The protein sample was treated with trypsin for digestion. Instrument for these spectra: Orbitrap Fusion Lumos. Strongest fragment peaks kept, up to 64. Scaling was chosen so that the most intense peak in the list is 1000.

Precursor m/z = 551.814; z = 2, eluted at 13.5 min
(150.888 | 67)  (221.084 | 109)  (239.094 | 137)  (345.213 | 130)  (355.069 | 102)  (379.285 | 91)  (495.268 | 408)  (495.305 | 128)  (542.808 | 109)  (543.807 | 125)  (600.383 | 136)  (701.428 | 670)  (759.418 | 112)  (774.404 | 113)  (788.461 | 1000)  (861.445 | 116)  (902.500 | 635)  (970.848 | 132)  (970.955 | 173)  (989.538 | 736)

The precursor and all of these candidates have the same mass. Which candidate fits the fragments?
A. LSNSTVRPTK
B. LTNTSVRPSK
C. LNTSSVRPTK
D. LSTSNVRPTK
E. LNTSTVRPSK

Answer: A
b and y ions matched to peaks: 7 for A, 2 for B, 4 for C, 5 for D and 2 for E.

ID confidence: 0.99
Peaks accounted for: 345.213 is y3; 495.268 is y9++; 542.808 is prec-H2O++; 600.383 is y5; 701.428 is y6; 788.461 is y7; 902.500 is y8; 989.538 is y9